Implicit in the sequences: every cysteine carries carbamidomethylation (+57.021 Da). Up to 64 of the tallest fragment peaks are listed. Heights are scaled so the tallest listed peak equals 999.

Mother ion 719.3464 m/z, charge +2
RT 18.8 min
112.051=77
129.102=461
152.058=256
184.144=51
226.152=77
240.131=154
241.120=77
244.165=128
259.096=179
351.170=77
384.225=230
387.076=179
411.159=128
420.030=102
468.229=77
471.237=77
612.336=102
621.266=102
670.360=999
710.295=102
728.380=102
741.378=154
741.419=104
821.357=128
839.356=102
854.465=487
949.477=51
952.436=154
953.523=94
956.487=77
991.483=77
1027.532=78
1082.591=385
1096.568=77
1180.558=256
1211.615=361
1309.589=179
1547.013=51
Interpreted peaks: {"244.17": "y2 +PK", "411.16": "y3 +S[+79.9663]", "839.36": "y7", "952.44": "y8 +I", "1180.56": "y10 +EV", "1309.59": "y11 +E", "728.38": "b6", "956.49": "b8 +EV", "1027.53": "b9 +A", "129.10": "y1-H2O", "384.23": "y4-H3PO4", "612.34": "y6-H3PO4", "741.38": "y7-H3PO4", "821.36": "y7-H2O", "854.47": "y8-H3PO4", "953.52": "y9-H3PO4", "1082.59": "y10-H3PO4", "1211.62": "y11-H3PO4", "240.13": "b2-H2O", "241.12": "b2-NH3", "1096.57": "b10-H3PO4", "670.36": "precursor-H3PO4^2+"}
Best candidate: KEEVIEEVAS[+79.9663]PK - very high, 99%
PTMs: phosphorylation on S10; Formula: C59H101N14O25P; Monoisotopic mass: 1436.6800 Da; Precursor mass error: -1.2 ppm; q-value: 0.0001; Observed mass: 1436.678 Da

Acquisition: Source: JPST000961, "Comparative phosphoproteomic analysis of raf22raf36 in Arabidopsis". The sample was prepared from Arabidopsis thaliana. Phosphopeptide-enriched protein digests from Arabidopsis plants analysed by LC-MS/MS on a TripleTOF 5600. Digestion of the proteins employed trypsin. The mass spectrometer used for acquisition was TripleTOF 5600.